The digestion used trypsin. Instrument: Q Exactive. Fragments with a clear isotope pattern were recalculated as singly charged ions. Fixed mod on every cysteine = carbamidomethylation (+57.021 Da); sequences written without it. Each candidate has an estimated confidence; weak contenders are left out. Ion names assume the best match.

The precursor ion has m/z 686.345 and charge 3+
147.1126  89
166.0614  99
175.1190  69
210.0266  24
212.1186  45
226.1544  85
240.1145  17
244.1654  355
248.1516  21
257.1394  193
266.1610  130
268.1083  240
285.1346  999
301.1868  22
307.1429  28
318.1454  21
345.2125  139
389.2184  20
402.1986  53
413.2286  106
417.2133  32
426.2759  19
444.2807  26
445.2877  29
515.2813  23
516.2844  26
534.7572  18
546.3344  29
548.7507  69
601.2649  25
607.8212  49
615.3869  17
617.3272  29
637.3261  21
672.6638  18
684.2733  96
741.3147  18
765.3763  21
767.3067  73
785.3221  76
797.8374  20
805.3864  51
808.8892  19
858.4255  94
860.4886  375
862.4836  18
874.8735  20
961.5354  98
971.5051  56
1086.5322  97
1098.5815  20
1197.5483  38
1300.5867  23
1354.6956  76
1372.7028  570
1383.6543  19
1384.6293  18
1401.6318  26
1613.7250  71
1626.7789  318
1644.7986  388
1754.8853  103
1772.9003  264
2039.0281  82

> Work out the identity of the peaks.
y1 +K at 147.11; y2 +P at 244.17; y3 +T at 345.21; y4 +V at 444.28; y8 at 860.49; y9 +T at 961.54; y15 at 1644.80; y16 +K at 1772.90; y17^3 +H at 637.33; b2 +FH at 285.13; b3 +K at 413.23; b9^2 at 548.75; b10 +T at 1197.55; y2-18 at 226.15; y14-18^2 at 765.38; y15-18 at 1626.78; y16-18 at 1754.89; a2 at 257.14; internal-HK at 266.16; internal-PGY at 318.15; internal-PGYV at 417.21; internal-PGYVV at 516.28; internal-PGYVVT at 617.33; internal-PGDNYH at 684.27

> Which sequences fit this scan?
FHKPGDNYHTPGYVVTPK
Confidence in the match: secure
Runners-up: none